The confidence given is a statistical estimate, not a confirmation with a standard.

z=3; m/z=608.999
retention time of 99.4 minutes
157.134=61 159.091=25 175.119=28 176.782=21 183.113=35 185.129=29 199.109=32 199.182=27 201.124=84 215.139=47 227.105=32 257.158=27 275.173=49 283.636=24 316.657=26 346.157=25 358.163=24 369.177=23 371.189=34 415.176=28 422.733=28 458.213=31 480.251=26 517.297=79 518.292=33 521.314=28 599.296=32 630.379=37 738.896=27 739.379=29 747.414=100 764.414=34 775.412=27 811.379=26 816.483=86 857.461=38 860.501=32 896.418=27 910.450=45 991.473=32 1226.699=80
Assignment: IAYNHPDVVSVILEQK
Confidence: secure
Molecular formula: C83H133N21O25
Calculated monoisotopic mass: 1823.9781 Da
Share of listed intensity explained: 35%
Bonds covered: 8 of 15
From protein: Rabankyrin-5 (Ankfy1, Q810B6)
Residues: 551-566
Cleavage: one end was not made by the enzyme
Assignments:
| m/z | ion |
|---|---|
| 157.13 | a2 |
| 185.13 | b2 |
| 275.17 | y2 |
| 415.18 | internal-YNH |
| 517.30 | y4 |
| 599.30 | b5 |
| 630.38 | y5 |
| 811.38 | b7 |
| 816.48 | y7 |
| 910.45 | b8 |
| 1226.70 | y11 |

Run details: The sample was prepared from Mus musculus. The proteins were cleaved with trypsin. For these measurements the instrument was Orbitrap Exploris 480 and fragmentation was done by HCD.